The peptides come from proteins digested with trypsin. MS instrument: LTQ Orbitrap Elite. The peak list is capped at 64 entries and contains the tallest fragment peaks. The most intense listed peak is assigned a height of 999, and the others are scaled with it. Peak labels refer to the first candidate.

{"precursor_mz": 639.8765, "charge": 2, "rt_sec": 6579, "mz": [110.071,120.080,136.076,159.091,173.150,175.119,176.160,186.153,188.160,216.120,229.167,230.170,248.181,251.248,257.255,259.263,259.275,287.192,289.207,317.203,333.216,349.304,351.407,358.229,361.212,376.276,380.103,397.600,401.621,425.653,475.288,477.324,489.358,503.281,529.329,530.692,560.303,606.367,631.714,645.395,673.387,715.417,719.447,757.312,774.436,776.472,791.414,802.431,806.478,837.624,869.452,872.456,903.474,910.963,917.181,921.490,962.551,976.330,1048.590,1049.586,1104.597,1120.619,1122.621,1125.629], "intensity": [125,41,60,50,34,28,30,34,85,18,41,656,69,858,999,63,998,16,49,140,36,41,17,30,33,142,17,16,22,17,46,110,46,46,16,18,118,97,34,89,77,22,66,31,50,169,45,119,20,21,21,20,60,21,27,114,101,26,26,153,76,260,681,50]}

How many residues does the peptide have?
7 amino acid residues.

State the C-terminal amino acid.
That is lysine (K).

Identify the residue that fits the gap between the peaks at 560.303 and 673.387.
The distance between the peaks is 113.084, which fits the residue mass of leucine or isoleucine (L/I), 113.084.

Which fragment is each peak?
y1 (376.276) | y2 (477.324) | y3 (606.367) | y4 (719.447) | y5 (776.472) | y6 (962.551) | b1 (317.203) | b2 (503.281) | b3 (560.303) | b4 (673.387) | b5 (802.431) | b6 (903.474) | a1 (289.207) | a2 (475.288) | a4 (645.395) | a5 (774.436) | imm. W (159.091) | cleaved tag (230.170)

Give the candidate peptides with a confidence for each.
(+229.16)-SWGLETK(+229.16), probability 0.99

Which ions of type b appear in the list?
b1, b2, b3, b4, b5 and b6.

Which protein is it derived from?
Protein kinase domain-containing protein (MGAL_10B053659, A0A8B6GRC5), residues 34 to 40.

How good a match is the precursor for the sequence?
The calculated m/z comes out at 639.8765, for an error of -0.1 ppm.

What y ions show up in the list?
y1, y2, y3, y4, y5 and y6.